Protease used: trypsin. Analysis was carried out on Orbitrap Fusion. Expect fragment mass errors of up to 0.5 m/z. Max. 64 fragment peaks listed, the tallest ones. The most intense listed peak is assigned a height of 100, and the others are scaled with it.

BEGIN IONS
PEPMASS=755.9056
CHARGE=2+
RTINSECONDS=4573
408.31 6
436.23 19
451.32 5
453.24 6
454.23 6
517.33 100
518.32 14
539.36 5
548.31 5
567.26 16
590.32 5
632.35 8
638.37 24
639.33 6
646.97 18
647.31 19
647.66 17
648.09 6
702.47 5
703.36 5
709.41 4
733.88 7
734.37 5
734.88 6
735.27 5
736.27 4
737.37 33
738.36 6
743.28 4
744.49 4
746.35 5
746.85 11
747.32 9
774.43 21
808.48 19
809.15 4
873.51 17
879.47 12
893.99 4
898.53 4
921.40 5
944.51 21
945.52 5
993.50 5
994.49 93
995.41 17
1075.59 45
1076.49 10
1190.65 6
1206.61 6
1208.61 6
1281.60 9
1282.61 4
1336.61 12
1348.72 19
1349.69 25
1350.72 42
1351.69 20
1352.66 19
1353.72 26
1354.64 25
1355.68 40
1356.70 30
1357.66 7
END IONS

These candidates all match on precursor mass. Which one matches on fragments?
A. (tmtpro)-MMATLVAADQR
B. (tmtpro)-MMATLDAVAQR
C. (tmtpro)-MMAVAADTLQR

(C)
Compare the matched b and y ions: 8 for A, 8 for B and 16 for C.

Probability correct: 0.99
Peak annotations: y4 = 517.33 | b7 = 994.49 | y10 = 1075.59 | b4 = 737.37 | b3 = 638.37 | y9 = 944.51 | y7 = 774.43 | b5 = 808.48 | b1 = 436.23 | y8 = 873.51 | b7 iso1 = 995.41 | b2 = 567.26 | y4 iso1 = 518.32 | b6 = 879.47 | b10 = 1336.61 | prec-H2O++ = 746.85 | y10 iso1 = 1076.49 | y5 = 632.35 | b4 iso1 = 738.36 | b9-H2O = 1190.65 | a1 = 408.31 | b9 = 1208.61 | b3 iso1 = 639.33 | a2 = 539.36 | y9 iso1 = 945.52 | a4 = 709.41